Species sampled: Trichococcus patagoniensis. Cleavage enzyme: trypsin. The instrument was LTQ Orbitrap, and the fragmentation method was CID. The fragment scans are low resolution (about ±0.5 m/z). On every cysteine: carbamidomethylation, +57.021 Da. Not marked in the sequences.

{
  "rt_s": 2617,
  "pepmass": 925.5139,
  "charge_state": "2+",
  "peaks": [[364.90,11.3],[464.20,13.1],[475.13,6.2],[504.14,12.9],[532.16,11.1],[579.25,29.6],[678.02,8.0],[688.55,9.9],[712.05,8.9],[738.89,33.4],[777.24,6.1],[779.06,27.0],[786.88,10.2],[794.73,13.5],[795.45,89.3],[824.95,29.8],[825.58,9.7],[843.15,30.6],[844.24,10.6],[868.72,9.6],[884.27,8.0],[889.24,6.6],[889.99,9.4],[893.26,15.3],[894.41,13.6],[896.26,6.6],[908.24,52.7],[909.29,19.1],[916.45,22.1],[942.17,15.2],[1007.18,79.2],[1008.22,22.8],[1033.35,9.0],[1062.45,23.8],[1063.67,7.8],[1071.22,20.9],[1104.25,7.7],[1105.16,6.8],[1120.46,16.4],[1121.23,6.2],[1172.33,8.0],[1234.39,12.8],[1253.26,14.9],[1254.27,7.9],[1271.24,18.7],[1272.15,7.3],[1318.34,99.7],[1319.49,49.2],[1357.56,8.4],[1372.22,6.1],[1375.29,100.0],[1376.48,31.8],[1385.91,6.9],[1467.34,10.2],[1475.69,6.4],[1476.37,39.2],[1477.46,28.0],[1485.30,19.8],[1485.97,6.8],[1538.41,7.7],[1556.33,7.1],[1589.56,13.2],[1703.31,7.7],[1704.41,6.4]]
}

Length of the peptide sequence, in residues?
The peptide is 17 residues long.

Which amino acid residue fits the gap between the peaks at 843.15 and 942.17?
They sit 99.02 apart, and that matches valine (V) (residue mass 99.07).

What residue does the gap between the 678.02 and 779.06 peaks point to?
The match is threonine (T): gap 101.04, residue mass 101.05.

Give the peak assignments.
y3+ 364.90; b4+ 475.13; y9++ or a5+ 504.14; b5+ 532.16; y6+ 678.02; y13++ 688.55; b7-H2O+ 712.05; y14++ 738.89; y7+ 779.06; y15++ 795.45; b8+ 843.15; b8+ iso1 844.24; y16++ 868.72; y8+ 908.24; y8+ iso1 909.29; prec-H2O++ 916.45; b9+ 942.17; y9+ 1007.18; y9+ iso1 1008.22; b10+ 1071.22; y10+ 1120.46; b11+ 1172.33; b12-H2O+ 1253.26; b12-H2O+ iso1 1254.27; b12+ 1271.24; b12+ iso1 1272.15; y12+ 1318.34; y12+ iso1 1319.49; y13+ 1375.29; y13+ iso1 1376.48; b14-H2O+ 1467.34; y14+ 1476.37; y14+ iso1 1477.46; b15-H2O+ 1538.41; y15+ 1589.56

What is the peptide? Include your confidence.
IFLTGPTLVETVDVAM[Oxidation]K
Certainty: almost certain, 99%
Alternatives: none close

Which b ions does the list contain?
b4, b5, b8, b9, b10, b11 and b12.

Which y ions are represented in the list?
y3, y6, y7, y8, y9, y10, y12, y13, y14, y15 and y16.

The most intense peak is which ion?
m/z 1375.29: y13+, the last 13 residues (GPTLVETVDVAMK), charge 1+.

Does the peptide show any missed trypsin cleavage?
None were missed.